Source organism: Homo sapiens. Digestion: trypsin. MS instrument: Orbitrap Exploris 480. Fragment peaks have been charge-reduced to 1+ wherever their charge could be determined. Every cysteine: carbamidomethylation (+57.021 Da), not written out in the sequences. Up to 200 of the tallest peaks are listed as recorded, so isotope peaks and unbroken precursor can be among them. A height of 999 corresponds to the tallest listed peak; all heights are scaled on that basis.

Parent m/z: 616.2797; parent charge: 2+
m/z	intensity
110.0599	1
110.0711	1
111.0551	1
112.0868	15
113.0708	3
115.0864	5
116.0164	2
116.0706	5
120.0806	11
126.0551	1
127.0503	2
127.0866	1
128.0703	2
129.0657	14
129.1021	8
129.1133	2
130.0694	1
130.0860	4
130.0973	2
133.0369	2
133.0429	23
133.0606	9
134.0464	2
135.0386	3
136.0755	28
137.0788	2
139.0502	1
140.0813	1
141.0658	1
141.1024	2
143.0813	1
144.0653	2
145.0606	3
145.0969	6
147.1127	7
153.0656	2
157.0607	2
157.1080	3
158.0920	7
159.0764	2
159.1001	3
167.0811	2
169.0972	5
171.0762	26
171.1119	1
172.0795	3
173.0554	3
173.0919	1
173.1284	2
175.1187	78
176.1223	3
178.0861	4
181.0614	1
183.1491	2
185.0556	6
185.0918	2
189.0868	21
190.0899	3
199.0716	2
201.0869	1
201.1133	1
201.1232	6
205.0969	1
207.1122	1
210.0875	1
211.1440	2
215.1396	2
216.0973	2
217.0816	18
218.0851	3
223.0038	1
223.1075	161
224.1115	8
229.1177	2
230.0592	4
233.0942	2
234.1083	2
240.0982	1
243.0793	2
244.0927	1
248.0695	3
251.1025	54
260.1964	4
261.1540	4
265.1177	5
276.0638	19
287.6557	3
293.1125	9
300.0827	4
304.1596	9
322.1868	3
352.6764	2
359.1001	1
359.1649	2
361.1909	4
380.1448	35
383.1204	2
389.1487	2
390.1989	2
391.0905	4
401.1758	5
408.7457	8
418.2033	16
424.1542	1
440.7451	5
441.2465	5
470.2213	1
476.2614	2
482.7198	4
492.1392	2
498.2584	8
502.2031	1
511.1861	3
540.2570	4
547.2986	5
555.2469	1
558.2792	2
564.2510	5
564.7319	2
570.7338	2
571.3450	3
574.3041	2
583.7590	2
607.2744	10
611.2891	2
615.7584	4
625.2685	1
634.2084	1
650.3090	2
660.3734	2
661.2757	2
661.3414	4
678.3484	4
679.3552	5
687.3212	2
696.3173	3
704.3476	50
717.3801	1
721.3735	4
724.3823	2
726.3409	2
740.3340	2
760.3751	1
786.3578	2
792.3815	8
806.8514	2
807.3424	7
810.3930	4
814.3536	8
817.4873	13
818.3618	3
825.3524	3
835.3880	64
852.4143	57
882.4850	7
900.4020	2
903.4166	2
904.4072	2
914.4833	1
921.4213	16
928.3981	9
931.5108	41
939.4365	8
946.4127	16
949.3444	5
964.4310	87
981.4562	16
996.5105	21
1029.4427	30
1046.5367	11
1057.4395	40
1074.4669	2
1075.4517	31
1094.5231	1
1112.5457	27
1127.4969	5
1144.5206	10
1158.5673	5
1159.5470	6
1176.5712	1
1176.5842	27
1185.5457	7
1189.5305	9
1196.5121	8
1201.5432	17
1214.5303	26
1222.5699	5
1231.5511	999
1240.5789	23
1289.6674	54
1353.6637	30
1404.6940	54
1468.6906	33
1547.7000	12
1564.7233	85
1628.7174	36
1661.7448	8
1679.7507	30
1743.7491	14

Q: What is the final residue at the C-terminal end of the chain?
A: Arginine, written R.

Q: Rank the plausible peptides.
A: SYEMFRNER
Confidence: 99%
Alternatives: none

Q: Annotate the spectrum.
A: 112.09 [imm. R-17] | 120.08 [imm. F] | 129.11 [imm. R] | 136.08 [imm. Y] | 137.08 [imm. Y iso1] | 157.11 [y1-18] | 158.09 [y1-17] | 175.12 [y1] | 176.12 [y1 iso1] | 223.11 [a2] | 224.11 [a2 iso1] | 233.09 [b2-18] | 251.10 [b2] | 287.66 [y4^2] | 304.16 [y2] | 352.68 [y5-17^2] | 361.19 [y5^2] | 380.14 [b3] | 401.18 [y3-17] | 418.20 [y3] | 424.15 [internal YEM] | 482.72 [y7-17^2] | 511.19 [b4] | 564.25 [y8-17^2] | 574.30 [y4] | 607.27 [precursor-18^2] | 704.35 [y5-17] | 721.37 [y5] | 786.36 [a6] | 814.35 [b6] | 835.39 [y6-17] | 852.41 [y6] | 900.40 [a7] | 928.40 [b7] | 964.43 [y7-17] | 981.46 [y7] | 1029.44 [a8] | 1057.44 [b8] | 1127.50 [y8-17] | 1144.52 [y8] | 1231.55 [precursor]

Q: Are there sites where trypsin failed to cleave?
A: No cut occurred after R6, so the count is 1.

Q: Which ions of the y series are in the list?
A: y1, y2, y3, y4, y5, y6, y7 and y8.

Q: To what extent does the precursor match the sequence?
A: m/z calculated: 616.2799. Resulting error: -0.3 ppm.

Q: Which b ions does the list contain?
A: b2, b3, b4, b6, b7 and b8.